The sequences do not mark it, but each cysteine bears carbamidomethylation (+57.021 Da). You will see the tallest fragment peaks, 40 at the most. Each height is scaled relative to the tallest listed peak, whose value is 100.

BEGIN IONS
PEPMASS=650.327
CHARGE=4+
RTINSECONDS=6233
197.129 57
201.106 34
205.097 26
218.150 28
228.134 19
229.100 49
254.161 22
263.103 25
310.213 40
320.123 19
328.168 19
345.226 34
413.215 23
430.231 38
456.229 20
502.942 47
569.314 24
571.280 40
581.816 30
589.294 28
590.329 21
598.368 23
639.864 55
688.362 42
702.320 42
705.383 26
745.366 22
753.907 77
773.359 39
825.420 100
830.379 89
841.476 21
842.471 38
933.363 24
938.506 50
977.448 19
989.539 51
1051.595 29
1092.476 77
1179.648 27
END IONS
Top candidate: RPWMMAGFDPMVQLIHVEDVAR - 99%
PTMs: none
Matched intensity: 79%
Bond coverage: 16 of 21
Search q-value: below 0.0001
From protein: UDP-glucose 4-epimerase (MXAN_1947, Q1DAY8)
Observed mass: 2597.279 Da
Peak annotations: [(345.226, "y3"), (589.294, "y5"), (688.362, "y6"), (825.420, "y7"), (413.215, "y7++"), (938.506, "y8"), (1051.595, "y9"), (1179.648, "y10"), (590.329, "y10++"), (639.864, "y11++"), (705.383, "y12++"), (753.907, "y13++"), (502.942, "y13+++"), (254.161, "b2"), (571.280, "b4"), (702.320, "b5"), (773.359, "b6"), (830.379, "b7"), (977.448, "b8"), (1092.476, "b9"), (581.816, "y10-NH3++"), (745.366, "a6"), (201.106, "int. PM-CO"), (205.097, "int. GF"), (228.134, "int. VQ"), (229.100, "int. PM"), (263.103, "int. FD"), (320.123, "int. GFD"), (328.168, "int. PMV"), (456.229, "int. PMVQ"), (569.314, "int. PMVQL")]

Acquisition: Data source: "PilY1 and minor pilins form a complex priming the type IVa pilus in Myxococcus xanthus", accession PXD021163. The sample analysed here came from Myxococcus xanthus DK 1622. Sample details: strain: DK1622 derivative. The enzyme used for digestion was trypsin. MS instrument: Q Exactive.